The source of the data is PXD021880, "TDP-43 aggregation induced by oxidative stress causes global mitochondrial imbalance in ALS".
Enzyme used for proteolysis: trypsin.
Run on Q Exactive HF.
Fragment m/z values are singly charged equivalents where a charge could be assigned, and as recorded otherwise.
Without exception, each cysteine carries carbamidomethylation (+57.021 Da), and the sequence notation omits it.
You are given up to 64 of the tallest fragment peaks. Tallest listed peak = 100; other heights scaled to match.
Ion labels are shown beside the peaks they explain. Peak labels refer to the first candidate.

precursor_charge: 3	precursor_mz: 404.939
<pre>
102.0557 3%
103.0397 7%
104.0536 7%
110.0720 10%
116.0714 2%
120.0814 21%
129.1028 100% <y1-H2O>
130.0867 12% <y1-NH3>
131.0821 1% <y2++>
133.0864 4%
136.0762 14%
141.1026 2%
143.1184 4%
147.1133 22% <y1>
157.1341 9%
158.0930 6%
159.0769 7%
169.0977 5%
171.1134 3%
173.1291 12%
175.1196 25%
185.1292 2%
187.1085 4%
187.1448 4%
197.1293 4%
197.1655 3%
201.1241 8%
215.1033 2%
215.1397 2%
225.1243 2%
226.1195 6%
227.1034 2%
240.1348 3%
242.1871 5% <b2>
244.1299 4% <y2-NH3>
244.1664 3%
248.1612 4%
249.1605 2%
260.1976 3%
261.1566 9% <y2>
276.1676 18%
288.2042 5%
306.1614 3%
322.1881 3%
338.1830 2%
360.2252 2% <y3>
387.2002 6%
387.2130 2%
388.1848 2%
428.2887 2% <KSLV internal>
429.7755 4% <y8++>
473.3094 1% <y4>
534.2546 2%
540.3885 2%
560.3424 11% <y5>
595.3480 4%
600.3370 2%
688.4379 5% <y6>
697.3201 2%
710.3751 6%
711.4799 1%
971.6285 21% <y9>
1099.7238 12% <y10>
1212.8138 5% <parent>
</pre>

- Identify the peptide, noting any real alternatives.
  IKLGLKSLVNK - 0.99

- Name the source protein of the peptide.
  Histone H1.1 (H1-1, P43275), residues 82 to 92.

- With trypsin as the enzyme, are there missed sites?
  The number of missed sites is 2: after K2 and K6.

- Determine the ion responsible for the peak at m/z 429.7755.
  The ion y8++ accounts for m/z 429.7755: the last 8 residues (GLKSLVNK), charge 2+.

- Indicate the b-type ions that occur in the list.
  b2.